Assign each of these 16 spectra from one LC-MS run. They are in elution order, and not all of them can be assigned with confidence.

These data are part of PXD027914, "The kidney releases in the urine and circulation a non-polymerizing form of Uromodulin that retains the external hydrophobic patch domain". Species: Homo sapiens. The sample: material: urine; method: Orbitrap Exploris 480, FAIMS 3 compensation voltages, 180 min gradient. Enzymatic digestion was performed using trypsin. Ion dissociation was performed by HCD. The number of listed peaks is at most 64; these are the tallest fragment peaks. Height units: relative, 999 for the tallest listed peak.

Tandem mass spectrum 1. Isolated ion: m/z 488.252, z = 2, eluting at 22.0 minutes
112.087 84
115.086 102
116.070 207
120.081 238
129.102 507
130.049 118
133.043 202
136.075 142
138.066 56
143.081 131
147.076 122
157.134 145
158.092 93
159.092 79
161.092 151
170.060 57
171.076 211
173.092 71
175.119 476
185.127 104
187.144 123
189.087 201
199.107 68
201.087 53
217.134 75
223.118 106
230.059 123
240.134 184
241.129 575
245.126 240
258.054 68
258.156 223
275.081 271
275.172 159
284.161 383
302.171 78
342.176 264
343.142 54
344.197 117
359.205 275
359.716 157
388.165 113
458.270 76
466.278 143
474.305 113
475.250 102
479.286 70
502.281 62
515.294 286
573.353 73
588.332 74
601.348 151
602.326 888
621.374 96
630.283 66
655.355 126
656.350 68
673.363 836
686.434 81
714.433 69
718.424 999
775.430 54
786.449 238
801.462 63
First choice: C(cam)NLLAEKQ (leaning)
What each peak is:
b(2): 275.081
a(1): 133.043
y(2): 275.172
y(1): 147.076
y(1)-NH3: 130.049
b(3): 388.165
y(4): 475.250
y(5): 588.332
b(2)-NH3: 258.054

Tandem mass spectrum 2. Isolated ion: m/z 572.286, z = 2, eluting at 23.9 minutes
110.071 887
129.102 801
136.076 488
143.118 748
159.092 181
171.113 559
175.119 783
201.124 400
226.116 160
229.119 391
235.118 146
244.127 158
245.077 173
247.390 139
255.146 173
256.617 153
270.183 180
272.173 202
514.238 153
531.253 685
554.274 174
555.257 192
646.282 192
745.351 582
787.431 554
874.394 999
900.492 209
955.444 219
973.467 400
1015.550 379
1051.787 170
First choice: AVVEVDESGT(-h2o)R (doubtful); or AVVEVDES(-h2o)GTR (doubtful); or AVVEVDE(-h2o)SGTR (doubtful)
These differ only in where the modification sits.
What each peak is (top candidate):
y(8): 874.394
y(1): 175.119
a(2): 143.118
y(5): 531.253
y(7): 745.351
b(2): 171.113
internal-VE-CO: 201.124
y(9): 973.467
internal-VE: 229.119
y(9)-H2O: 955.444
y(6): 646.282
b(3): 270.183
internal-DE: 245.077

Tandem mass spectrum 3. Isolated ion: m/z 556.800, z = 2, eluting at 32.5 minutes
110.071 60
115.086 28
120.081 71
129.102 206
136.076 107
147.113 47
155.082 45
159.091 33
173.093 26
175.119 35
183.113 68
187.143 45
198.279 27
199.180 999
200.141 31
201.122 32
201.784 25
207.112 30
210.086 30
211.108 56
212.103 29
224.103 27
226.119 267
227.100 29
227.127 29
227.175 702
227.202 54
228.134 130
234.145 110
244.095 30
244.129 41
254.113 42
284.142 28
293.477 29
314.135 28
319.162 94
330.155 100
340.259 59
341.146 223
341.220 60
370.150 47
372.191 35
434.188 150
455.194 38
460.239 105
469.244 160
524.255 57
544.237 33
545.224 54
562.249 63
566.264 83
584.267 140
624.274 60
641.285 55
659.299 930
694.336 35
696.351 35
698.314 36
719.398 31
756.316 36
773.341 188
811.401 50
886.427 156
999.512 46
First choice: ILLNPQDKDG (confident)
What each peak is:
a(2): 199.180
y(6): 659.299
b(2): 227.175
internal-PQ: 226.119
internal-PQD: 341.146
y(7): 773.341
internal-PQDK: 469.244
y(8): 886.427
y(4): 434.188
internal-PQDKD: 584.267
internal-LN: 228.134
y(6)^2: 330.155
y(3): 319.162
y(5): 562.249
internal-LLN: 341.220
b(3): 340.259
y(6)-H2O: 641.285
y(5)-NH3: 545.224
y(9): 999.512
internal-DK: 244.129
y(7)-NH3: 756.316
y(5)-H2O: 544.237
internal-LN-CO: 200.141
internal-QD: 244.095
internal-NP: 212.103

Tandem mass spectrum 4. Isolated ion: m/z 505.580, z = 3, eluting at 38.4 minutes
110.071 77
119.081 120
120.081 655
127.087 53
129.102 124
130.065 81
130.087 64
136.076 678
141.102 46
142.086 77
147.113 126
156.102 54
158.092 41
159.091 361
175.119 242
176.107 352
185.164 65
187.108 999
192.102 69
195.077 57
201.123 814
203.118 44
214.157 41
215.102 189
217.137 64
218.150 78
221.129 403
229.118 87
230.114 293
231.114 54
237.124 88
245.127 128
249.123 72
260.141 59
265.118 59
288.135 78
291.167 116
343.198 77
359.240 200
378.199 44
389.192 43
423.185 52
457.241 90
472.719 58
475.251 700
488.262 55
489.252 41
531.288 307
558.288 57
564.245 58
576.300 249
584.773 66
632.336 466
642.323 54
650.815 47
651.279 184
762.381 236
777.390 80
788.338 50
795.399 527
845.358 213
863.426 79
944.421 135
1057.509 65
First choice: N(deam)ITQIVGHSGC(cam)EAK (fairly confident)
What each peak is:
a(2): 201.123
y(8): 845.358
y(6): 651.279
y(9): 944.421
y(1): 147.113
y(1)-H2O: 129.102
b(2): 229.118
y(2): 218.150
imm. H: 110.071
b(11)^2: 584.773
y(10): 1057.509
y(1)-NH3: 130.087
y(9)^2: 472.719
y(5): 564.245
y(8)^2: 423.185
y(7): 788.338

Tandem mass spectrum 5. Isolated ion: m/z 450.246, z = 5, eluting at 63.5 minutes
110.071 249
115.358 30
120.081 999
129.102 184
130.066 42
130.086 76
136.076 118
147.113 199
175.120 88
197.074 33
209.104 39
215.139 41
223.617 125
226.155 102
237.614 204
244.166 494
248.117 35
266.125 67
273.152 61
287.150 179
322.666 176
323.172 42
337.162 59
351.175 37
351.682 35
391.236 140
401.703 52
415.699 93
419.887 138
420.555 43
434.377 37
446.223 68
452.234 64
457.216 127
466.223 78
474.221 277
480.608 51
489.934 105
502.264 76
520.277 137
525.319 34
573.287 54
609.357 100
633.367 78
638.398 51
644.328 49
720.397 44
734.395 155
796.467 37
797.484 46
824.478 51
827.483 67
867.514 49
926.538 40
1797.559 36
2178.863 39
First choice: HQAHVAGETVARPLFLEFPK (confident)
What each peak is:
imm. F: 120.081
y(2): 244.166
b(4): 474.221
imm. H: 110.071
b(4)^2: 237.614
y(1): 147.113
y(1)-H2O: 129.102
b(5)^2: 287.150
b(6)^2: 322.666
b(14)^2: 734.395
y(3): 391.236
b(12)^3: 419.887
y(4): 520.277
b(9)-H2O^2: 457.216
b(14)^3: 489.934
y(2)-H2O: 226.155
y(10)^2: 609.357
b(8)^2: 415.699
y(5): 633.367
b(9)^2: 466.223
y(4)-H2O: 502.264
y(1)-NH3: 130.086
a(4): 446.223
b(2): 266.125
b(13)^3: 452.234
b(3): 337.162
b(5): 573.287
b(6): 644.328
internal-AH: 209.104
b(7)^2: 351.175
b(2)-H2O: 248.117

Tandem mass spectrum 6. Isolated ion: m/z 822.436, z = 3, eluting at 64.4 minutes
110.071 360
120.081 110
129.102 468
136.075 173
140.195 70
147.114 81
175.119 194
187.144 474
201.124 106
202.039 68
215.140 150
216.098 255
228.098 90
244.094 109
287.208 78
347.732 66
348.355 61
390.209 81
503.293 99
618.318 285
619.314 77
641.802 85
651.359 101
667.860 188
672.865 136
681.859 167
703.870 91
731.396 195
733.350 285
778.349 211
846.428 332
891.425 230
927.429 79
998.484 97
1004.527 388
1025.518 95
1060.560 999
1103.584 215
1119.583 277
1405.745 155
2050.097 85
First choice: KVPNREATEISHVLLC(cam)N(deam)VTQR (fairly confident)
What each peak is:
y(8): 1004.527
imm. H: 110.071
y(5): 618.318
y(19)^2: 1119.583
y(7): 891.425
y(9): 1103.584
y(6): 778.349
b(13)^2: 731.396
y(1): 175.119
b(12)^2: 681.859
y(4): 503.293

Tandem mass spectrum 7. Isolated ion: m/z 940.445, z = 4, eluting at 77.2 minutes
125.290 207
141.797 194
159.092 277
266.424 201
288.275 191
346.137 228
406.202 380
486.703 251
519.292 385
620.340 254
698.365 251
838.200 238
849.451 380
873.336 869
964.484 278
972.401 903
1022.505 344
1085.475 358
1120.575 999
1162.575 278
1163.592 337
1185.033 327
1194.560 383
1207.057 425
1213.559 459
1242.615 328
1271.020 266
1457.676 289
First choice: (carb)-DRQDGEEVLQC(cam)M(ox)PVC(cam)GRPVTPIAQNQTTLGSSR (doubtful)
What each peak is:
b(8): 972.401
b(7): 873.336
b(10): 1213.559
y(5): 519.292
y(4): 406.202
y(8): 849.451
b(9): 1085.475
b(20)-H2O^2: 1185.033
y(11): 1162.575
y(6): 620.340
b(8)^2: 486.703

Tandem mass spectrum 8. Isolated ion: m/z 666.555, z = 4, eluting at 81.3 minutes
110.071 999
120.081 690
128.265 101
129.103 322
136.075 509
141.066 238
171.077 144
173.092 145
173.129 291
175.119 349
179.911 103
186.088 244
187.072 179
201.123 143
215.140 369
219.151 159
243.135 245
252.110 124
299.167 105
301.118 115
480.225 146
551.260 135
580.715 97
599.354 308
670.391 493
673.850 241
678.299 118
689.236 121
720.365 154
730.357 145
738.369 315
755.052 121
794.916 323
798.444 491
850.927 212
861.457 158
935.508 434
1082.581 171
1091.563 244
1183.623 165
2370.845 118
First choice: ANDSDQGAN(deam)AEIEYTFHQAPEVVR selected as M+1 (tentative); or ANDSDQ(deam)GANAEIEYTFHQAPEVVR selected as M+1 (doubtful)
What each peak is (top candidate):
imm. H: 110.071
imm. F: 120.081
imm. Y: 136.075
y(6): 670.391
y(7): 798.444
y(8): 935.508
internal-EI-CO: 215.140
y(1): 175.119
y(13)^2: 794.916
y(12)^2: 738.369
y(5): 599.354
internal-EI: 243.135
b(2): 186.088
y(11)^2: 673.850
y(14)-NH3^2: 850.927
internal-AN(deam): 187.072
y(9): 1082.581
y(10): 1183.623
b(3): 301.118

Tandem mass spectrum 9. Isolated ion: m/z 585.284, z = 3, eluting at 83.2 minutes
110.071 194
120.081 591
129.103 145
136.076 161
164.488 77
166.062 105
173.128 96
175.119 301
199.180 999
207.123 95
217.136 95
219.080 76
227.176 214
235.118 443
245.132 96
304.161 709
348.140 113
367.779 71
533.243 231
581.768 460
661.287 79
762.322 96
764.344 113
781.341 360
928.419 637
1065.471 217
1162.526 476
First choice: IIMSFPHFYQADER (confident)
What each peak is:
a(2): 199.180
y(2): 304.161
y(7): 928.419
imm. F: 120.081
y(9): 1162.526
y(9)^2: 581.768
internal-PH: 235.118
y(6): 781.341
y(1): 175.119
y(8)^2: 533.243
y(8): 1065.471
b(2): 227.176
imm. H: 110.071
imm. Y: 136.076
y(12)^2: 764.344
internal-IM: 245.132
internal-IM-CO: 217.136
internal-PH-CO: 207.123
internal-MS: 219.080

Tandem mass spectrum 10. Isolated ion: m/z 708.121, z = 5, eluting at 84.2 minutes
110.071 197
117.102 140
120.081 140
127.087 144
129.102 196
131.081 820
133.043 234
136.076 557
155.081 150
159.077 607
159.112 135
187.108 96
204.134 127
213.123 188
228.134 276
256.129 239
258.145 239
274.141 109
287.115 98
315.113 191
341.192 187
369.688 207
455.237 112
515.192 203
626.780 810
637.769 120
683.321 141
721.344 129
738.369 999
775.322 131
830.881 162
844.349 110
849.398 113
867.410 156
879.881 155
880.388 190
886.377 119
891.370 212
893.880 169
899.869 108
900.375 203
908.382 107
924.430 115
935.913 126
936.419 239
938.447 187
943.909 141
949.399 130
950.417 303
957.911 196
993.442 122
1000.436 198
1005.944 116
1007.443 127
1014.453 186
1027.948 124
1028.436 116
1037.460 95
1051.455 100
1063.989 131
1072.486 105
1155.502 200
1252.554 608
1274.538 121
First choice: SAVQGPPERDLC(cam)GC(cam)YSVSSVLPGC(cam)AEPWNHGK with a sodium ion in place of a proton (+21.982 Da) (unlocalised) (tentative)
What each peak is:
y(6): 738.369
a(2): 131.081
y(11)^2: 626.780
y(11): 1252.554
b(2): 159.077
imm. Y: 136.076
internal-VQ: 228.134
b(3): 258.145
internal-SVS-H2O: 256.129
imm. C(cam): 133.043
b(16)-H2O^2: 891.370
y(6)^2: 369.688
b(16)^2: 900.375
internal-PGC(cam)AE: 515.192
y(10): 1155.502
imm. H: 110.071
y(1)-H2O: 129.102
internal-PGC(cam): 315.113
y(3): 341.192
y(8): 938.447
y(7): 867.410
internal-GP: 155.081
internal-GP-CO: 127.087
y(12)^2: 683.321
b(14)^2: 775.322
y(6)-NH3: 721.344
y(2): 204.134
b(19)-NH3^2: 1028.436
y(7)-H2O: 849.398
y(4): 455.237
internal-SVS: 274.141
y(2)-NH3: 187.108

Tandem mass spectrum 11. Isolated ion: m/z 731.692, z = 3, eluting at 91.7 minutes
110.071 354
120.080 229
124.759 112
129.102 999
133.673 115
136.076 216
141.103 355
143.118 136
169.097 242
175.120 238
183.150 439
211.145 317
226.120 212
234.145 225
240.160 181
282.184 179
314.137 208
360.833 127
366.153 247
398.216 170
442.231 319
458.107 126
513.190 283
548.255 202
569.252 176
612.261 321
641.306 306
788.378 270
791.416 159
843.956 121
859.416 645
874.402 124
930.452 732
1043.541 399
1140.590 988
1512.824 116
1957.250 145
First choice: (carb)-GAGHM(ox)VPTDKPLAAFTMFSR (fairly confident)
What each peak is:
y(10): 1140.590
y(8): 930.452
y(7): 859.416
internal-PL-CO: 183.150
y(9): 1043.541
imm. H: 110.071
b(6): 612.261
internal-PTDK: 442.231
internal-PL: 211.145
y(5): 641.306
b(5): 513.190
y(6): 788.378
b(4): 366.153
y(1): 175.120
imm. F: 120.080
internal-PTD: 314.137
b(6)-CH4SO: 548.255
internal-PLA: 282.184
y(14)^2: 791.416

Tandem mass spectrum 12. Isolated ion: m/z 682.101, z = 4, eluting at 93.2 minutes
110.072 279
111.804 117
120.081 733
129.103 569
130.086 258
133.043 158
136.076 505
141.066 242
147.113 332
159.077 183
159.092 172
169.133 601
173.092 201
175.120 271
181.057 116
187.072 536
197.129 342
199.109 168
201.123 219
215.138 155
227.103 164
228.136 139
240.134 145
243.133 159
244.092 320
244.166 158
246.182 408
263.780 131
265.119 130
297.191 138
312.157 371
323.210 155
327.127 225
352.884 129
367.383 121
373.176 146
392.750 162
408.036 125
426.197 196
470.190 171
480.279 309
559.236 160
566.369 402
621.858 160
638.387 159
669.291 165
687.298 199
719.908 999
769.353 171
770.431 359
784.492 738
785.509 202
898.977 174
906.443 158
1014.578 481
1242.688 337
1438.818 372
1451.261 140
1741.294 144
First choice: ADGTVN(deam)QIEGEATPVN(deam)LTEPAKLEVK (fairly confident)
What each peak is:
y(13)^2: 719.908
y(7): 784.492
internal-PV-CO: 169.133
y(1)-H2O: 129.103
b(2): 187.072
y(9): 1014.578
y(2): 246.182
y(13): 1438.818
internal-PVN(deam): 312.157
y(14)^2: 770.431
internal-PV: 197.129
y(11): 1242.688
y(1): 147.113
b(3): 244.092
y(13)^3: 480.279
y(1)-NH3: 130.086
b(4)-H2O: 327.127
internal-TV: 201.123
internal-AT: 173.092
b(7): 687.298
b(5)-H2O: 426.197
a(2): 159.077
y(17)^2: 898.977
internal-TP: 199.109
b(7)-H2O: 669.291
internal-EP: 227.103
y(7)^2: 392.750
b(6): 559.236
y(11)^2: 621.858
internal-PAKLEV: 638.387
internal-IE: 243.133
internal-LT: 215.138
internal-PAK: 297.191

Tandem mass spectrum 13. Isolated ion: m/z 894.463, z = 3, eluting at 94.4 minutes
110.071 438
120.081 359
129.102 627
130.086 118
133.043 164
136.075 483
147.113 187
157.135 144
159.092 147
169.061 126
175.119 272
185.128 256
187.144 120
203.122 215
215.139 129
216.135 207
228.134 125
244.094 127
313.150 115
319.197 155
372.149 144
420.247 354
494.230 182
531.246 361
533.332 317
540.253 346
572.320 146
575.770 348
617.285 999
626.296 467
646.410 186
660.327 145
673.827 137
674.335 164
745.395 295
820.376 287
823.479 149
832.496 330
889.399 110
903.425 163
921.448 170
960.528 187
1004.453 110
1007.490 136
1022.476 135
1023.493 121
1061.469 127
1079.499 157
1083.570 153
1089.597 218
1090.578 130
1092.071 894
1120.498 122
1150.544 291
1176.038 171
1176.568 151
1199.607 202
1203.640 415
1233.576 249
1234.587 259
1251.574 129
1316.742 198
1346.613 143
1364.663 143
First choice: MVSHHN(deam)LTTGATLINEQWLLTTAK selected as M+1 (fairly confident)
What each peak is:
b(12)-H2O^2: 617.285
y(1)-H2O: 129.102
b(12)^2: 626.296
imm. H: 110.071
y(10): 1203.640
b(10)-H2O^2: 531.246
y(4): 420.247
b(11)^2: 575.770
b(10)^2: 540.253
y(7): 832.496
y(5): 533.332
b(11): 1150.544
b(7): 820.376
b(12)-H2O+i: 1234.587
b(12)-H2O: 1233.576
y(9): 1089.597
a(2): 203.122
y(1): 147.113
y(6): 646.410
b(8)-H2O: 903.425
b(10): 1079.499
y(3): 319.197
imm. W: 159.092
b(13): 1364.663
b(13)-H2O^2: 673.827
b(9): 1022.476
b(12): 1251.574
internal-LT: 215.139
internal-NE: 244.094
internal-IN: 228.134
internal-LT-CO: 187.144
y(1)-NH3: 130.086

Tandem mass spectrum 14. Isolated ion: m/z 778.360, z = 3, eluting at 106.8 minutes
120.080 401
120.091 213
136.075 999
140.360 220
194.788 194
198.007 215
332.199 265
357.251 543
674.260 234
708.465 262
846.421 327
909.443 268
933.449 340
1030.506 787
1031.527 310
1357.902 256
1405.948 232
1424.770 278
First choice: FALLM(ox)TN(deam)C(cam)YATPSSN(deam)ATDPLK (leaning)
What each peak is:
imm. Y: 136.075
y(10): 1030.506
y(3): 357.251
imm. F: 120.080
y(9): 933.449
y(8): 846.421
b(3): 332.199

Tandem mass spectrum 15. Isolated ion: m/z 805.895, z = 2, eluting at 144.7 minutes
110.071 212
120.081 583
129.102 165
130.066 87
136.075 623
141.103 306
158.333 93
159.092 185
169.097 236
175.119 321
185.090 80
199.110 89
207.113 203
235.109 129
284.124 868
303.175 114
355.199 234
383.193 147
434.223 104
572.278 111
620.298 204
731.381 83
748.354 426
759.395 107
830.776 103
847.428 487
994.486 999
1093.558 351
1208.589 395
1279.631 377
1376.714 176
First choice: FSPADVFVQWMQR (confident)
What each peak is:
y(7): 994.486
internal-PAD: 284.124
imm. F: 120.081
y(6): 847.428
y(5): 748.354
y(9): 1208.589
y(10): 1279.631
y(8): 1093.558
y(1): 175.119
internal-PA-CO: 141.103
internal-PA: 169.097
y(4): 620.298
a(2): 207.113
imm. W: 159.092
internal-PADV: 383.193
b(2): 235.109
y(2): 303.175
y(3): 434.223
internal-SP: 185.090

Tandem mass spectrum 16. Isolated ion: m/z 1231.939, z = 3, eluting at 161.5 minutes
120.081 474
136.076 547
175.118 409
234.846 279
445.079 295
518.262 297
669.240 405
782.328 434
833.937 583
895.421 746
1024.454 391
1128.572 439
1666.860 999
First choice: ADTHDEILEGLNFN(deam)LTEIPEAQIHEGFQELLR selected as M+1 (doubtful); or ADTHDEILEGLN(deam)FNLTEIPEAQIHEGFQELLR selected as M+1 (doubtful); or ADTHDEILEGLN(deam)FN(deam)LTEIPEAQIHEGFQELLR (doubtful)
The 1 Da shift has two readings: isotope or deamidation.
What each peak is (top candidate):
y(14): 1666.860
b(8): 895.421
y(14)^2: 833.937
imm. F: 120.081
y(9): 1128.572
b(7): 782.328
y(1): 175.118
b(6): 669.240
b(9): 1024.454
internal-FQEL: 518.262